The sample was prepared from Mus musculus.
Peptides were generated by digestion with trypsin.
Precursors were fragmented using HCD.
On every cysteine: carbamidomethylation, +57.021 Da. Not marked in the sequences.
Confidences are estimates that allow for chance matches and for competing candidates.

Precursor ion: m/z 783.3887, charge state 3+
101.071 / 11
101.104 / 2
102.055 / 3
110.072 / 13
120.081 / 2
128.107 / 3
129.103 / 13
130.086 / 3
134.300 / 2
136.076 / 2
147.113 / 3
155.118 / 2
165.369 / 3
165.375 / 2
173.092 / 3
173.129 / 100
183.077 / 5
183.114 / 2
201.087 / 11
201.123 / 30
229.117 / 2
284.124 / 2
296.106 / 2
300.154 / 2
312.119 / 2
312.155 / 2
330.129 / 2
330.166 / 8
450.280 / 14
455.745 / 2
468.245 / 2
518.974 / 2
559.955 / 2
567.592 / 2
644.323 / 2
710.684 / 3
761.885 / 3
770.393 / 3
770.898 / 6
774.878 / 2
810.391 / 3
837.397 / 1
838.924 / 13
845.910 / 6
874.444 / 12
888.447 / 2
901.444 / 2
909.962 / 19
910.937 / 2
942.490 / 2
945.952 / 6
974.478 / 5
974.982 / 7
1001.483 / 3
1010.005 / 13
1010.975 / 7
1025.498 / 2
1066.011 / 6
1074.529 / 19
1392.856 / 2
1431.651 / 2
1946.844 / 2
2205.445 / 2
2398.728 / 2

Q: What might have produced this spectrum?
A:
- TVEAEAAHGTVTRHYRMYQK, almost certain, 99%

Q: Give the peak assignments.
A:
101.071	Imm-Q
102.055	Imm-E
110.072	Imm-H
129.103	y1-H2O
130.086	y1-NH3
136.076	Imm-Y
147.113	y1
173.092	int. EA-CO
173.129	a2
183.077	int. EA-H2O
183.114	b2-H2O
201.087	int. EA
201.123	b2
229.117	int. VE
300.154	int. VEA
312.119	int. EAE-H2O
312.155	b3-H2O
330.129	int. EAE
330.166	b3
761.885	y12-NH3++
770.393	y12++
838.924	y13++
874.444	y14++
888.447	y6
901.444	y15-NH3++
909.962	y15++
974.478	y16++
974.982	y16++ 13C
1001.483	y17-NH3++
1010.005	y17++
1025.498	y7
1066.011	y18-NH3++
1074.529	y18++

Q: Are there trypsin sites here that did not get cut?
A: The number of missed sites is 2: after R13 and R16.

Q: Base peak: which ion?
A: The peak at m/z 173.129 belongs to a2, i.e. the first 2 residues (TV), charge 1+, minus CO.

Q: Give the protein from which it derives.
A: Isocitrate dehydrogenase [NADP] cytoplasmic (Idh1, O88844), residues 302 to 321.